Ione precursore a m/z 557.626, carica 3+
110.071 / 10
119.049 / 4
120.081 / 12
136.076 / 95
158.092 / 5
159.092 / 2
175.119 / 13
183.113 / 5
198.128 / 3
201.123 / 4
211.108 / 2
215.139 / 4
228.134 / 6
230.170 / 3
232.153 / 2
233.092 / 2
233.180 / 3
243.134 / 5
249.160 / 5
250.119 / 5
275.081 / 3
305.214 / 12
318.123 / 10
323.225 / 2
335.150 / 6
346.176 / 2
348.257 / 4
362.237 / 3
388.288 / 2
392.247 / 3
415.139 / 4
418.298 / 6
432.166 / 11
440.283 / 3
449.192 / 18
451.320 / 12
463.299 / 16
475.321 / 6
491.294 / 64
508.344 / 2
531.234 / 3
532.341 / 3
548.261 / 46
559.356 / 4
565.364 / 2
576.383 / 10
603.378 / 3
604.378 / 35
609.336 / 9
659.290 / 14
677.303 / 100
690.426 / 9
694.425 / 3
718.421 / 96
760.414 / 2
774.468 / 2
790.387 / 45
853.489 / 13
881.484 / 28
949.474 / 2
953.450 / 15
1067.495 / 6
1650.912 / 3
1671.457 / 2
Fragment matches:
175.119  y1 +R
335.150  y2 +C[Carbamidomethyl]
449.192  y3 +N
548.261  y4 +V
677.303  y5 +E
790.387  y6 +L
953.450  y7 +Y
1067.495  y8 +N
491.294  b1 +[TMTpro]-W
604.378  b2 +I
718.421  b3 +N
881.484  b4 +Y
158.092  y1-NH3
318.123  y2-NH3
432.166  y3-NH3
531.234  y4-NH3
659.290  y5-H2O
463.299  a1
576.383  a2
690.426  a3
853.489  a4
215.139  int(LE-CO)
228.134  int(IN)
243.134  int(LE)
275.081  int(NC[Carbamidomethyl])
136.076  immonium Y
159.092  immonium W
305.214  whole tag
Putative peptide: [TMTpro]-WINYLEVNC[Carbamidomethyl]R [99%]
Mods: a TMTpro tag on the N-terminus and carbamidomethylation on C9 | Intensity explained: 83% | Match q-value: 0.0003 | Protein's organism: Rattus norvegicus | Neutral mass: 1669.856 Da

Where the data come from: The specimen is from Rattus norvegicus. The sample: material: hippocampus; time: aged (70 weeks old at start); tmt mix: ethanol gavage and water gavage rats; fraction: 13. The digesting enzyme was trypsin. The measurements were made on Q Exactive HF.